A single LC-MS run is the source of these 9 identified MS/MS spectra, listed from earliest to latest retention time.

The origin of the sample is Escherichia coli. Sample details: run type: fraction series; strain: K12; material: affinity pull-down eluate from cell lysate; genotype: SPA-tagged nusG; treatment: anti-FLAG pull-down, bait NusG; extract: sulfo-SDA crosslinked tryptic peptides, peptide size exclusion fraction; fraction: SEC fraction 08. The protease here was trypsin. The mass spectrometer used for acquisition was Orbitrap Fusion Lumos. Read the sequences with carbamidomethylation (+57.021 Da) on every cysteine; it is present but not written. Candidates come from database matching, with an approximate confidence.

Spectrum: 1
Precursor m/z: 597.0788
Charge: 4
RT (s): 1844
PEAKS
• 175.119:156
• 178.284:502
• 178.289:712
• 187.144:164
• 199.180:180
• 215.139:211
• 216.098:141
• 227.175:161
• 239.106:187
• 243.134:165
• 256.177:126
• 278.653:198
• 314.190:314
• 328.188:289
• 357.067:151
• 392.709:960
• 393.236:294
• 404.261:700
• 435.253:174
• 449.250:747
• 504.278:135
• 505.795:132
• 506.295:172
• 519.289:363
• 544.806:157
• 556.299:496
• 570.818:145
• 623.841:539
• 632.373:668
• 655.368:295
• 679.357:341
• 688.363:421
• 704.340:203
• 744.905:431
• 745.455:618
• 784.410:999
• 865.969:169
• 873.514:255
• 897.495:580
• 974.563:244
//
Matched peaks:
- y(3) +TRK, 404.26
- y(4) +D, 519.29
- y(5) +L, 632.37
- y(6) +L, 745.46
- y(7) +Q, 873.51
- y(8) +T, 974.56
- y(9)²⁺ +N, 544.81
- y(11)²⁺ +GT, 623.84
- y(12)²⁺ +E, 688.36
- y(13)²⁺ +L, 744.91
- y(15)²⁺ +EL, 865.97
- b(2) +VR, 256.18
- b(3) +H, 393.24
- b(4) +Y, 556.30
- b(4)²⁺, 278.65
- b(5) +V, 655.37
- b(5)²⁺, 328.19
- b(6) +E, 784.41
- b(6)²⁺, 392.71
- b(7) +L, 897.50
- b(7)²⁺, 449.25
- b(8)²⁺ +L, 505.80
- y(12)-H2O²⁺, 679.36
- int(LL-CO), 199.18
- int(EL-CO), 215.14
- int(TN), 216.10
- int(LL), 227.18
- int(EL), 243.13
Interpretation: VRHYVELLEGTNTQLLDTRK, 0.99
Modifications: none | Chemical formula: C104H173N31O33 | Calculated monoisotopic mass: 2384.2812 Da | Taxon: Escherichia coli | Neutral mass: 2384.286 Da | Stretches of unproven order: V1-R2, G10-T11, T18-K20

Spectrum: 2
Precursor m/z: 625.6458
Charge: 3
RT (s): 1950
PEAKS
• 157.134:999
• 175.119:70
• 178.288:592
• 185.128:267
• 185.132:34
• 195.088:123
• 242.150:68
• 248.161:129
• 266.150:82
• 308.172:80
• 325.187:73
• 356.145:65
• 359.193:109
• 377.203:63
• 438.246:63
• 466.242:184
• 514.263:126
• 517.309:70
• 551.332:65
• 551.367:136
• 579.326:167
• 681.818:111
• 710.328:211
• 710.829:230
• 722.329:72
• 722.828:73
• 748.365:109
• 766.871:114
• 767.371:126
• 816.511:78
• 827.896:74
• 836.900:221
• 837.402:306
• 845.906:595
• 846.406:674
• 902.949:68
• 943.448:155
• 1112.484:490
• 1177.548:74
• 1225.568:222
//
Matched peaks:
- y(2) +TK, 248.16
- y(3) +E, 377.20
- y(4) +H, 514.26
- y(6) +SF, 748.37
- y(9) +GCF, 1112.48
- y(10) +I, 1225.57
- y(11)²⁺ +H, 681.82
- y(12)²⁺ +G, 710.33
- y(13)²⁺ +I, 766.87
- y(15)²⁺ +GT, 845.91
- b(2) +AL, 185.13
- b(3) +G, 242.15
- y(3)-H2O, 359.19
- y(15)-H2O²⁺, 836.90
- b(4)-H2O, 325.19
- a(2), 157.13
- int(GH), 195.09
- int(IGH), 308.17
- y(12)²⁺ 13C, 710.83
- y(13)²⁺ 13C, 767.37
- y(15)-H2O²⁺ 13C, 837.40
- y(15)²⁺ 13C, 846.41
Interpretation: ALGTIGHIGCFSFHETK, 0.99
Modifications: only the fixed ones | Chemical formula: C84H127N23O24S | Calculated monoisotopic mass: 1873.9145 Da | Taxon: Escherichia coli | Neutral mass: 1873.916 Da | Stretches of unproven order: A1-L2, G9-F11, S12-F13, T16-K17

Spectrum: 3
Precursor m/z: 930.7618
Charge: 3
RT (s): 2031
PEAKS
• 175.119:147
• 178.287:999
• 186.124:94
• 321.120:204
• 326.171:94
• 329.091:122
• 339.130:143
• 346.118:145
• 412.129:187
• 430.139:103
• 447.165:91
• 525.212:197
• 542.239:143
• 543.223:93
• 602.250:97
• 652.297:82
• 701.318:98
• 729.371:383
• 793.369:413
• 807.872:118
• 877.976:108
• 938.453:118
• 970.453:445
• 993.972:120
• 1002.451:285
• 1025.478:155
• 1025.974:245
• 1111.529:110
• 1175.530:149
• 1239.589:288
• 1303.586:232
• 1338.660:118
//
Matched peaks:
- y(1) +R, 175.12
- y(6), 793.37
- y(10), 1175.53
- y(12) +GA, 1303.59
- y(12)²⁺, 652.30
- y(18)²⁺, 1002.45
- b(3) +QGC, 346.12
- b(4) +T, 447.17
- y(6)-CH4SO, 729.37
- y(10)-CH4SO, 1111.53
- y(12)-CH4SO, 1239.59
- y(13)-CH4SO, 1338.66
- y(18)-CH4SO²⁺, 970.45
- b(3)-NH3, 329.09
- b(4)-NH3, 430.14
- b(5)-H2O, 542.24
- b(5)-NH3, 543.22
- int(PLD), 326.17
- int(PLDM(ox)E), 602.25
- int(PLDM(ox)EV), 701.32
Interpretation: QGCTIVQPLDM(ox)EVGAGTSHPM(ox)TCLR, 0.90
Modifications: oxidation on M11 and oxidation on M21 | Chemical formula: C113H188N34O40S4 | Calculated monoisotopic mass: 2789.2605 Da | Taxon: Escherichia coli | Neutral mass: 2789.264 Da | Stretches of unproven order: Q1-C3, I5-Q7, P8-V13, G14-A15, G16-H19, P20-L24

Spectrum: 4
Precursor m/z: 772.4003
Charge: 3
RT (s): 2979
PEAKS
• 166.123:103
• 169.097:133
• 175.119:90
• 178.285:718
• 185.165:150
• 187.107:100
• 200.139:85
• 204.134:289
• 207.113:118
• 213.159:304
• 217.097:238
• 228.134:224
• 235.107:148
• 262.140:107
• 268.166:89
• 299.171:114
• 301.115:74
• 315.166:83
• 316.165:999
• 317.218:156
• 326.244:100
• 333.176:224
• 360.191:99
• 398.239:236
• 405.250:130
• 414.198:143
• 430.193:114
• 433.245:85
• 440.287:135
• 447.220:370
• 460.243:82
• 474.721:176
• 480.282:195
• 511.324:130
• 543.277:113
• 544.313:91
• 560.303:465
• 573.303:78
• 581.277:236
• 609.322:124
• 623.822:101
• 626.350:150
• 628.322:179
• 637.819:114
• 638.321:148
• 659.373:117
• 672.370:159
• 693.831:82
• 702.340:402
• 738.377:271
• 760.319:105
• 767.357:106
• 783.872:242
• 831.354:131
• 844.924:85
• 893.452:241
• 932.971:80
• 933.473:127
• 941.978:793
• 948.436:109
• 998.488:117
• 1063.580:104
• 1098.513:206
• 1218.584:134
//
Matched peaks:
- y(2) +GK, 204.13
- y(3) +L, 317.22
- y(4) +Y, 480.28
- y(5) +E, 609.32
- y(9), 1063.58
- y(15)²⁺, 844.92
- y(16)²⁺ +P, 893.45
- y(17)²⁺ +P, 941.98
- b(2) +FS, 235.11
- b(4) +VV, 433.25
- y(2)-NH3, 187.11
- y(17)-H2O²⁺, 932.97
- b(2)-H2O, 217.10
- b(3)-H2O, 316.17
- a(2), 207.11
- a(4), 405.25
- y(17)-H2O²⁺ 13C, 933.47
Interpretation: FSVVPPGTGICHQVNLEYLGK, 0.90
Modifications: only the fixed ones | Chemical formula: C105H163N27O30S | Calculated monoisotopic mass: 2314.1780 Da | Taxon: Escherichia coli | Neutral mass: 2314.179 Da | Stretches of unproven order: F1-S2, G7-H12, Q13-L16, G20-K21

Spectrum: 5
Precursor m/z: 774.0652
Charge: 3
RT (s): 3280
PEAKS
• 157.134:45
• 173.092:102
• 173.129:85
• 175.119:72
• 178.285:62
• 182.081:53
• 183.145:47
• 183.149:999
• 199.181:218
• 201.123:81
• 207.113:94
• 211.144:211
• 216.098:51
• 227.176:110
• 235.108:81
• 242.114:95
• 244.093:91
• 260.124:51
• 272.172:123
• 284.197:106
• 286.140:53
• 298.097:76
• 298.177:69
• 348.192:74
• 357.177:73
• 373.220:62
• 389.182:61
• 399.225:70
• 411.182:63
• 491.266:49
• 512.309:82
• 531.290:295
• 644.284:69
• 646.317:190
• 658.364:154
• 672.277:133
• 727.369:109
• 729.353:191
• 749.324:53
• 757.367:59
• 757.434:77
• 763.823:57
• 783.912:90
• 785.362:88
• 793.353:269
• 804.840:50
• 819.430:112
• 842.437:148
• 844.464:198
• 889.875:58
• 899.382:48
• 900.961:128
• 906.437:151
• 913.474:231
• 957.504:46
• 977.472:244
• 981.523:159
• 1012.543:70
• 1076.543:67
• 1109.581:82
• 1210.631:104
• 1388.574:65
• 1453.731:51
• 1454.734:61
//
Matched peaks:
- y(1) +R, 175.12
- y(6), 658.36
- y(7) +V, 757.43
- y(8) +S, 844.46
- y(9) +H, 981.52
- y(9)²⁺, 491.27
- y(10) +Q, 1109.58
- y(11) +T, 1210.63
- y(13) +GW, 1453.73
- y(13)²⁺, 727.37
- y(14)²⁺ +L, 783.91
- y(15)²⁺ +A, 819.43
- y(16)²⁺ +Y, 900.96
- y(17)²⁺ +L, 957.50
- b(2) +TA, 173.09
- b(3) +S, 260.12
- b(3)-H2O, 242.11
- b(4)-H2O, 389.18
- int(SFL), 348.19
- y(13) 13C, 1454.73
Interpretation: TASFLYALGWTQHSVGAQNIR, 0.99
Modifications: none | Chemical formula: C105H158N30O30 | Calculated monoisotopic mass: 2319.1760 Da | Taxon: Escherichia coli | Neutral mass: 2319.174 Da | Stretches of unproven order: T1-A2, G9-W10, G16-I20

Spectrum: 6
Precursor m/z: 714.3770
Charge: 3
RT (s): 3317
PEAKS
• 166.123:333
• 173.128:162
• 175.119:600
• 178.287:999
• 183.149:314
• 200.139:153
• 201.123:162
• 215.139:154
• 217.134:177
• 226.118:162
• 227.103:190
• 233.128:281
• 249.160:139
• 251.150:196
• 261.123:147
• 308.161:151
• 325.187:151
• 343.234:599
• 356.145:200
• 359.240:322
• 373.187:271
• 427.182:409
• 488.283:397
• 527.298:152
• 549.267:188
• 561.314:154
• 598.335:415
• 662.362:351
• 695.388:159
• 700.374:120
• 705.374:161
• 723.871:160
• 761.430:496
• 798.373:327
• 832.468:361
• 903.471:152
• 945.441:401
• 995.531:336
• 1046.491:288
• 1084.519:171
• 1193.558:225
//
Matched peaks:
- y(1) +R, 175.12
- y(4) +WLS, 561.31
- y(5) +T, 662.36
- y(6) +V, 761.43
- y(7) +A, 832.47
- y(8) +Y, 995.53
- y(12)²⁺, 723.87
- b(2) +LH, 251.15
- b(4) +YL, 527.30
- b(5) +A, 598.34
- b(6) +P, 695.39
- int(PPPEQ), 549.27
Interpretation: LHYLAPPPEQYAVTWLSR, 0.99
Modifications: none | Chemical formula: C102H149N25O26 | Calculated monoisotopic mass: 2140.1106 Da | Taxon: Escherichia coli | Neutral mass: 2140.109 Da | Stretches of unproven order: L1-H2, Y3-L4, P7-Q10, W15-S17

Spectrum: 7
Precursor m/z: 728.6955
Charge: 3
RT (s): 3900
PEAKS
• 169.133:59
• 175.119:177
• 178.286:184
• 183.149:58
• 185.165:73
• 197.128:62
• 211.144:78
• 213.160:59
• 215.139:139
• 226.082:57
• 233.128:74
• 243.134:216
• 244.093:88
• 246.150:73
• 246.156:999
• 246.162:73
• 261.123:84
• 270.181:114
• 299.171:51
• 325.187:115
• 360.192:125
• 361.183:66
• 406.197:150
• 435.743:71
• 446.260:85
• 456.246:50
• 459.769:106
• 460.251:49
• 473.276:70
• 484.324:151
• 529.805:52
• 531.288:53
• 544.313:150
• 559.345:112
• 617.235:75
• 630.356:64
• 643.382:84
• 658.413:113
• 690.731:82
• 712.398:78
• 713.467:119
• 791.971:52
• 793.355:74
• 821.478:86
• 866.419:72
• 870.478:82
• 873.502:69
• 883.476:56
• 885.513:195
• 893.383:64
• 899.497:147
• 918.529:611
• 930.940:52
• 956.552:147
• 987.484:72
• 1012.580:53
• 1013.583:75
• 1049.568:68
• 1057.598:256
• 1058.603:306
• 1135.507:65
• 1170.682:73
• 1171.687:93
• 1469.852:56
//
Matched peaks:
- y(4), 446.26
- y(5) +L, 559.35
- y(6) +V, 658.41
- y(7) +Y, 821.48
- y(8) +P, 918.53
- y(8)²⁺, 459.77
- y(9) +M, 1049.57
- b(2) +IE, 243.13
- b(3) +Y, 406.20
- b(7), 793.36
- b(10) +VNE, 1135.51
- a(2), 215.14
- int(PYV), 360.19
- int(PYVL), 473.28
- int(PYVLA), 544.31
- int(PYVLAV), 643.38
Interpretation: IEYLGGCVNEMPYVLAVEK, 0.99
Modifications: only the fixed ones | Chemical formula: C98H154N22O30S2 | Calculated monoisotopic mass: 2183.0643 Da | Taxon: Escherichia coli | Neutral mass: 2183.065 Da | Stretches of unproven order: I1-E2, L4-C7, V8-E10, A16-K19

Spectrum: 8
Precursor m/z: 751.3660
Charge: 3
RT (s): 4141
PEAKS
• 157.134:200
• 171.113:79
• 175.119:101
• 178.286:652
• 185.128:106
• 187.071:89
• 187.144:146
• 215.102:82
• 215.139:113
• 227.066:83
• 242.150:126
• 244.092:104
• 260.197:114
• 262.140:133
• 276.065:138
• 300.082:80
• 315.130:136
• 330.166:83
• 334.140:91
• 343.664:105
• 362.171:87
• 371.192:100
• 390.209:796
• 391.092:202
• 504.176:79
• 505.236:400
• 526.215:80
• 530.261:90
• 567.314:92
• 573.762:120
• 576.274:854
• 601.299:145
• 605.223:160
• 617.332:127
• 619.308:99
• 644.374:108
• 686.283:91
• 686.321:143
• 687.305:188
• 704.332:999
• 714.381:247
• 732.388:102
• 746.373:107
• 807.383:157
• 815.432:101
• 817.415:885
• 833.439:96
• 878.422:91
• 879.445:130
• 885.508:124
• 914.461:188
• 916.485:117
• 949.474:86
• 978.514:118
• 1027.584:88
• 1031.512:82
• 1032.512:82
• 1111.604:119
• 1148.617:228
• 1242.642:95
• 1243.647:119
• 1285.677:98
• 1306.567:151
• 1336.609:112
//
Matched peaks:
- y(1) +R, 175.12
- y(4) +GGT, 390.21
- y(5) +D, 505.24
- y(6) +A, 576.27
- y(7) +Q, 704.33
- y(8) +L, 817.42
- y(9) +V, 916.49
- y(10) +D, 1031.51
- y(12) +DC, 1306.57
- b(2) +AL, 185.13
- b(3) +G, 242.15
- b(4) +E, 371.19
- b(6) +FT, 619.31
- b(7) +I, 732.39
- b(8) +T, 833.44
- b(12), 1336.61
- y(7)-H2O, 686.32
- y(7)-NH3, 687.31
- y(7)-H2O²⁺, 343.66
- b(6)-H2O, 601.30
- b(7)-H2O, 714.38
- b(8)-H2O, 815.43
- a(2), 157.13
- int(LG), 171.11
- int(GE), 187.07
- int(TI-CO), 187.14
- int(DV), 215.10
- int(TI), 215.14
- int(ADG), 244.09
- int(DC), 276.07
- int(QAD), 315.13
- int(TLD), 330.17
- int(GEF), 334.14
- int(DCD), 391.09
- int(LDCD), 504.18
- y(10) 13C, 1032.51
Interpretation: ALGEFTITLDCDVLQADGGTR, 0.99
Modifications: only the fixed ones | Chemical formula: C95H154N26O35S | Calculated monoisotopic mass: 2251.0791 Da | Taxon: Escherichia coli | Neutral mass: 2251.076 Da | Stretches of unproven order: A1-L2, F5-T6, D10-C11, G18-T20

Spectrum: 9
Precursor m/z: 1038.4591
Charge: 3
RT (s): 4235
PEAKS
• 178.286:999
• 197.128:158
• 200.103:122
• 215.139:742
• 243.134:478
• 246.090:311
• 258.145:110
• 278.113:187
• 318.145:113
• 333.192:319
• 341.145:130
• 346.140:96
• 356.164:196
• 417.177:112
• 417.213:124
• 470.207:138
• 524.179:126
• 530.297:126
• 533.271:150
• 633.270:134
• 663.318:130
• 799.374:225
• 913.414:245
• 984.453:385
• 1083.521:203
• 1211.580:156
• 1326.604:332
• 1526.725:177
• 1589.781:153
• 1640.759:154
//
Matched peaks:
- y(2) +WK, 333.19
- y(4) +AE, 533.27
- y(6) +HE, 799.37
- y(7) +N, 913.41
- y(8) +A, 984.45
- y(9) +V, 1083.52
- y(10) +Q, 1211.58
- y(11) +D, 1326.60
- y(13) +SL, 1526.73
- y(14) +N, 1640.76
- b(2) +EL, 243.13
- b(3)-H2O, 356.16
- b(4)-H2O, 470.21
- b(5)-H2O, 633.27
- a(2), 215.14
- int(AQ), 200.10
- int(MN), 246.09
- int(NY), 278.11
- int(MNYD), 524.18
Interpretation: ELMNYDFTAQMENSLDQVANHEAEWK, 0.90
Modifications: none | Chemical formula: C134H197N35O47S2 | Calculated monoisotopic mass: 3112.3543 Da | Taxon: Escherichia coli | Neutral mass: 3112.355 Da | Stretches of unproven order: E1-L2, M3-E12, S14-L15, H21-E22, A23-E24, W25-K26